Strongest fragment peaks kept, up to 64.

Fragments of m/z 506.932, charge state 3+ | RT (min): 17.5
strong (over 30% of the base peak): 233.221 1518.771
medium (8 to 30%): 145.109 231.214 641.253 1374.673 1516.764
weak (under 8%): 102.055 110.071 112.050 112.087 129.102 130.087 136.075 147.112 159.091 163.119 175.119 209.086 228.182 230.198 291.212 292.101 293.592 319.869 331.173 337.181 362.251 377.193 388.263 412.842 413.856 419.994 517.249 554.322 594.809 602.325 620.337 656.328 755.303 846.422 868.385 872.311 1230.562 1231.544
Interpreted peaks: y1 = 291.212, y2 = 362.251, y4 = 620.337, y6 = 846.422, y8(2+) = 594.809, b2 = 331.173, b3 = 517.249, b4(2+) = 337.181, y4-18 = 602.325, b4-17 = 656.328, b5-17(2+) = 377.193, precursor = 1518.771, E immonium = 102.055, R-17 immonium = 112.087, W immonium = 159.091, cleaved tag = 145.109
Top hit: [iTRAQ4plex]-GEWRPEEEAK[iTRAQ4plex] (prob. 0.90)
Monoisotopic mass: 1517.7718 Da; Share of listed intensity explained: 48%; Backbone bonds with an ion: 6 of 9

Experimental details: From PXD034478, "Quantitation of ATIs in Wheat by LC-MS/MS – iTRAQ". Species listed for the study: Triticum aestivum and Triticum turgidum subsp. durum. Experimental condition: material: wholemeal flour (grain); extract: total extractable protein (50% 1-propanol, Tris-HCl, DTT), tryptic peptides; itraq mix: control cultivar (114, 116) and ATI-silenced line (115, 117). The sample was digested using trypsin. Which instrument? Q Exactive HF.